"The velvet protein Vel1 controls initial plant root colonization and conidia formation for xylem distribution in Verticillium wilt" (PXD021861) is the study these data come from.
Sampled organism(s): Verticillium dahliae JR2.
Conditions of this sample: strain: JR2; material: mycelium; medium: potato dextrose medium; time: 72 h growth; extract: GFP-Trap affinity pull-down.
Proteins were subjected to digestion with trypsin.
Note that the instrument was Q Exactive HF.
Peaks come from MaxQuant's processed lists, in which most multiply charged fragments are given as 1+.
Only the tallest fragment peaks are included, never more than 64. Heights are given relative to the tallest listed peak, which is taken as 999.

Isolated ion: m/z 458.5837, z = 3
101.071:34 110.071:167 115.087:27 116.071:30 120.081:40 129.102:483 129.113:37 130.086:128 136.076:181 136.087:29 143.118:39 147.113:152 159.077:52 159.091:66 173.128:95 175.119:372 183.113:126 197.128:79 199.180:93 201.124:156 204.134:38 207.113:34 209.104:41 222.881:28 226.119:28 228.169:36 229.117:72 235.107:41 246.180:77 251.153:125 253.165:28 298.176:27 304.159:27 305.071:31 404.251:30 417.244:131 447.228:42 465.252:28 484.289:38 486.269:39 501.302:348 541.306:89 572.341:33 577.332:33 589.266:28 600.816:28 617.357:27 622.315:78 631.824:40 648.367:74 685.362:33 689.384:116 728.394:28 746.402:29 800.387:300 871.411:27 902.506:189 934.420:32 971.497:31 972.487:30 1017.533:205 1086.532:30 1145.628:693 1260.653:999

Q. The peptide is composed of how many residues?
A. 11 residues long.

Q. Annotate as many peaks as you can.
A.
y1	175.119
y2	304.159
y3	417.244
y5	617.357
y6	746.402
y7	902.506
y8	1017.533
y9	1145.628
y10	1260.653
b2	229.117
y6-H2O	728.394
y10-NH3^2+	622.315
a2	201.124
internal RESI	486.269
Imm-R	129.113

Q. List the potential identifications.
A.
1. LDKDRESILER, probability 99%